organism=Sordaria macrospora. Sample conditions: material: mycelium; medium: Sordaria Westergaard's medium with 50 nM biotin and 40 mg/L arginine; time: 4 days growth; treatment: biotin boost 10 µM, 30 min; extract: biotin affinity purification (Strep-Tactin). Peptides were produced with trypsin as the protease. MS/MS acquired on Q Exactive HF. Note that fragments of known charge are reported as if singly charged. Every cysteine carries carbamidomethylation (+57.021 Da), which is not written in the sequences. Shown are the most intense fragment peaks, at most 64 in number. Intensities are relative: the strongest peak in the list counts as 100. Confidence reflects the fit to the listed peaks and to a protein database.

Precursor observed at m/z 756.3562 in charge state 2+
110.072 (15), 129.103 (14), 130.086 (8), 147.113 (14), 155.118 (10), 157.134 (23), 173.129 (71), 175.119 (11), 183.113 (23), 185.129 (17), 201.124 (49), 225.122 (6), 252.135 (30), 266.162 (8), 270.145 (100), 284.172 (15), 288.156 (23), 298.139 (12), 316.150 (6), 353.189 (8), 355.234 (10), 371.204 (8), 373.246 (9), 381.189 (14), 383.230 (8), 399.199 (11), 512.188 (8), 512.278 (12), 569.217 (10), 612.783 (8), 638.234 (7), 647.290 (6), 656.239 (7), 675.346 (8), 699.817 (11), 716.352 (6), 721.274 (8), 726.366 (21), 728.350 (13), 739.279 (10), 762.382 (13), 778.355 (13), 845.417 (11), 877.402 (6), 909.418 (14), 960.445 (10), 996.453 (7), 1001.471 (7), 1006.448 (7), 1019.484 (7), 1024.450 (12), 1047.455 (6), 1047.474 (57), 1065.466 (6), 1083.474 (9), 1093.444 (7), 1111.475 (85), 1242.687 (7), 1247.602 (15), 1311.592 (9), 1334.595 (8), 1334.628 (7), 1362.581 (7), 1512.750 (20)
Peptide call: ISSISDM(ox)SYLS(fo)HK
Confidence: fairly confident, 90%
Molecular formula: C64H102N16O24S
Calculated monoisotopic mass: 1510.6974 Da
Matched intensity: 65%
Bonds covered: 12 of 12
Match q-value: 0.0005
Protein's organism: Sordaria macrospora
Neutral mass: 1510.698 Da
Residues the ladder does not order: none
Ion assignments: H immonium = 110.072, y1-H2O = 129.103, y1-NH3 = 130.086, y1 = 147.113, a2 = 173.129, b2-H2O = 183.113, b2 = 201.124, y2-H2O = 266.162, b3-H2O = 270.145, y2 = 284.172, b3 = 288.156, internal ISD-H2O = 298.139, internal ISD = 316.150, y3-H2O = 381.189, b4-H2O = 383.230, y3 = 399.199, y4 = 512.278, y10 2+ = 612.783, y11-H2O 2+ = 647.290, y5 = 675.346, y12 2+ = 699.817, y6 = 762.382, y7-CH4SO = 845.417, y7 = 909.418, y8-CH4SO = 960.445, y8 = 1024.450, y9-CH4SO = 1047.474, y9 = 1111.475, y11 = 1311.592, y12-CH4SO = 1334.628